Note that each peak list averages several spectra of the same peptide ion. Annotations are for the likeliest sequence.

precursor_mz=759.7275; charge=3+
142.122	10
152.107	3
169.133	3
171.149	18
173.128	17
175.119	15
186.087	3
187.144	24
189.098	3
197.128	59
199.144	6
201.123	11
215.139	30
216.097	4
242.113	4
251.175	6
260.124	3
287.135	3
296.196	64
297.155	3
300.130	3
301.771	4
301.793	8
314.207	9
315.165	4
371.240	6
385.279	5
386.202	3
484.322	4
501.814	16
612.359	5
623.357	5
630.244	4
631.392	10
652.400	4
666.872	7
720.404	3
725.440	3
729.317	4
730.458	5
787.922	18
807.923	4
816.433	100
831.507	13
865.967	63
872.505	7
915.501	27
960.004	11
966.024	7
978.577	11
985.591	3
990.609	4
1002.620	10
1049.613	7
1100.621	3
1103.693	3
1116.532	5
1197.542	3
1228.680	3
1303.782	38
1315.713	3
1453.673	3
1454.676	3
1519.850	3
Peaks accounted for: 175.12 -> y1, 371.24 -> y3, 484.32 -> y4, 631.39 -> y5, 730.46 -> y6, 831.51 -> y7, 978.58 -> y8, 1049.61 -> y9, 315.17 -> b3, 297.16 -> b3-H2O
Matches:
1. KADLY[+79.9663]DKVSQAFTVFLPVR (leaning, 65%)
2. KADLYDKVS[+79.9663]QAFTVFLPVR (doubtful, 20%)
The doubt is over which residue is modified.
Source protein: GMP synthase [glutamine-hydrolyzing] (guaA, P04079) | Protein's organism: Escherichia coli

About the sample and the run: The sample derives from Escherichia coli. Fragmentation was done with HCD.